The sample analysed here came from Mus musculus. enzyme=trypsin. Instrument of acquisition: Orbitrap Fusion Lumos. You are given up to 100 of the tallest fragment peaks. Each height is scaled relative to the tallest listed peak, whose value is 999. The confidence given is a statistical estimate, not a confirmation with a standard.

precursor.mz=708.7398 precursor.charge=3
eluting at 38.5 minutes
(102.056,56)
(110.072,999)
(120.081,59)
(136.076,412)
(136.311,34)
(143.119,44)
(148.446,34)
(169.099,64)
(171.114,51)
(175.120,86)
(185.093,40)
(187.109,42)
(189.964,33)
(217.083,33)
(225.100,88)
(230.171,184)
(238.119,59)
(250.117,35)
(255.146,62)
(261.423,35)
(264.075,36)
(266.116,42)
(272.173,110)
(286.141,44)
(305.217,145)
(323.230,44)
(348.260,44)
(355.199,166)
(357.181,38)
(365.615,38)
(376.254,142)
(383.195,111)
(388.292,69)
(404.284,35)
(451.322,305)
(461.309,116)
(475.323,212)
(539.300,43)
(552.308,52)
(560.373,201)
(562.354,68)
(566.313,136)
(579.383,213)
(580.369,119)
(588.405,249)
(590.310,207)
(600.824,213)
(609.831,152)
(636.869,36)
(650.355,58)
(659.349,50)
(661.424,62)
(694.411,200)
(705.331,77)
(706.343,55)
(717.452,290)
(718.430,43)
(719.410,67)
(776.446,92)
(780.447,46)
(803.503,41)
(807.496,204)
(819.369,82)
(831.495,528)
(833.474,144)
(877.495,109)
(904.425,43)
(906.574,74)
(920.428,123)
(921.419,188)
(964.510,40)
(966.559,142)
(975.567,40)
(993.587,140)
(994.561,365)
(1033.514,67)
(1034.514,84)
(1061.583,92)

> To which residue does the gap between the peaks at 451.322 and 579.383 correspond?
It works out to 128.061, which fits glutamine (Q) (residue mass 128.059).

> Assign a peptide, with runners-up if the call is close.
[TMTpro]-AVLENYHSVLDQK[TMTpro]
Reliability: 99%

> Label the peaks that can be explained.
E immonium 102.056 | H immonium 110.072 | Y immonium 136.076 | int SV-H2O 169.099 | int SV 187.109 | int HS 225.100 | whole tag 305.217 | a1 348.260 | int LEN 357.181 | b1 376.254 | y1 451.322 | b2 475.323 | y2-NH3 562.354 | b7²⁺ 566.313 | y2 579.383 | b3 588.405 | b8-H2O²⁺ 600.824 | b8²⁺ 609.831 | b9-H2O²⁺ 650.355 | y3 694.411 | b4 717.452 | a5 803.503 | y4 807.496 | b5 831.495 | a6 966.559 | y6 993.587 | b6 994.561

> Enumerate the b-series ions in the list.
b1, b2, b3, b4, b5, b6, b7 and b8.

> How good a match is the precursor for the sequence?
Taking 708.7363 as the calculated m/z, the error equals +4.9 ppm.

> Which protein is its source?
Beta-glucuronidase (Gusb, P12265), residues 560 to 572.